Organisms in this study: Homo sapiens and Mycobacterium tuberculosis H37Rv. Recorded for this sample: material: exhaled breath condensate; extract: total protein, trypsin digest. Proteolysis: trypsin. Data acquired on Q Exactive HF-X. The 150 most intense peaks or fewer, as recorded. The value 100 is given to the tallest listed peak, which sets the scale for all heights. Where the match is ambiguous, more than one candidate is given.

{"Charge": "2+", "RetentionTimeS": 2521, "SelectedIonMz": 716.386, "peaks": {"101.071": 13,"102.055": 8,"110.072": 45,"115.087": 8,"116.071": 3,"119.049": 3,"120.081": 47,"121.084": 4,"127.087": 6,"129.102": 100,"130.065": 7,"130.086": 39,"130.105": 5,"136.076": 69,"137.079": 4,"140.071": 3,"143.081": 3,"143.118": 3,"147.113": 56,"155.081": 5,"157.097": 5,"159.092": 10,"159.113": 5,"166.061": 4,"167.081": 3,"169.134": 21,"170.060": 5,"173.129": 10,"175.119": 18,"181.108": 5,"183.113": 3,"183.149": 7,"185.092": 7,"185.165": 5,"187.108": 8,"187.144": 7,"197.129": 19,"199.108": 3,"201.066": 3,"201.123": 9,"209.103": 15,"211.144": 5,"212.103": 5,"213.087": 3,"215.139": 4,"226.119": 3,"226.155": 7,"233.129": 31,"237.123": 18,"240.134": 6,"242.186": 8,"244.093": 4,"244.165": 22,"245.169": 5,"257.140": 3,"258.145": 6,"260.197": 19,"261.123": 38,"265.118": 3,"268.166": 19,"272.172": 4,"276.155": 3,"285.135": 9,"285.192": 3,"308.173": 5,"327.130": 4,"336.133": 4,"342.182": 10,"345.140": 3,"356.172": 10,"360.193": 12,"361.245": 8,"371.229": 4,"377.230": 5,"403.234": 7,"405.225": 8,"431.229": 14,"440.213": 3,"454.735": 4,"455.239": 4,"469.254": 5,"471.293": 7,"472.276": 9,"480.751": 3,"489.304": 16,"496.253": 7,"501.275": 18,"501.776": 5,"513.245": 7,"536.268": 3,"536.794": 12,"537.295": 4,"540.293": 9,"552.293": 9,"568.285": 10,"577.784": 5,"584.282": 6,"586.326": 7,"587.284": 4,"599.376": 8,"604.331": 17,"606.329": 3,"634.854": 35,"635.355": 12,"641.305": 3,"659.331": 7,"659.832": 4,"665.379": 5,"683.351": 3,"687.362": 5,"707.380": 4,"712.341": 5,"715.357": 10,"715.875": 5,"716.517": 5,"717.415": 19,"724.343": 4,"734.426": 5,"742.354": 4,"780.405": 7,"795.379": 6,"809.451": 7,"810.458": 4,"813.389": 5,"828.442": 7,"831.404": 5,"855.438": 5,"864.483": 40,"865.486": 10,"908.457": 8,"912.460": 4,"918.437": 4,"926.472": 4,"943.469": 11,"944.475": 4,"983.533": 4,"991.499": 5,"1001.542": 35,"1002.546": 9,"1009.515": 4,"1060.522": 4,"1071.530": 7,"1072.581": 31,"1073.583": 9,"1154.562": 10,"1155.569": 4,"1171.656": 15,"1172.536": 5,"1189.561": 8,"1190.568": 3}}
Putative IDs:
1. YPVAHFIDQTLK: high
Modifications: none
Molecular formula: C68H102N16O18
Monoisotopic mass: 1430.7558 Da
Backbone bonds with an ion: 10 of 11
Protein: Plasma protease C1 inhibitor (SERPING1, P05155)
Residues: 330-341
Neutral mass: 1430.757 Da
Order not shown by the fragments: F6-I7
Peak identities:
147.113 → y1 +K
260.197 → y2 +L
361.245 → y3 +T
489.304 → y4 +Q
604.331 → y5 +D
864.483 → y7 +FI
1001.542 → y8 +H
501.275 → y8++
1072.581 → y9 +A
536.794 → y9++
1171.656 → y10 +V
586.326 → y10++
634.854 → y11++ +P
261.123 → b2 +YP
360.193 → b3 +V
431.229 → b4 +A
568.285 → b5 +H
828.442 → b7 +FI
943.469 → b8 +D
1071.530 → b9 +Q
536.268 → b9++
129.102 → y1-H2O
130.086 → y1-NH3
242.186 → y2-H2O
471.293 → y4-H2O
472.276 → y4-NH3
983.533 → y8-H2O
342.182 → b3-H2O
1154.562 → b10-H2O
577.784 → b10-H2O++
233.129 → a2
403.234 → a4
540.293 → a5
707.380 → parent-H2O++
169.134 → internal PV-CO
181.108 → internal AH-CO
187.144 → internal TL-CO
197.129 → internal PV
209.103 → internal AH
215.139 → internal TL
244.093 → internal DQ
257.140 → internal HF-CO
268.166 → internal PVA
285.135 → internal HF
308.173 → internal VAH
327.130 → internal DQT-H2O
345.140 → internal DQT
356.172 → internal AHF
405.225 → internal PVAH
455.239 → internal VAHF
469.254 → internal AHFI
513.245 → internal HFID
552.293 → internal PVAHF
665.379 → internal PVAHFI
101.071 → imm. Q
110.072 → imm. H
120.081 → imm. F
136.076 → imm. Y
121.084 → imm. F 13C
130.105 → y1-H2O 13C
137.079 → imm. Y 13C
501.776 → y8++ 13C
537.295 → y9++ 13C
635.355 → y11++ 13C
865.486 → y7 13C
944.475 → b8 13C
1002.546 → y8 13C
1073.583 → y9 13C
1155.569 → b10-H2O 13C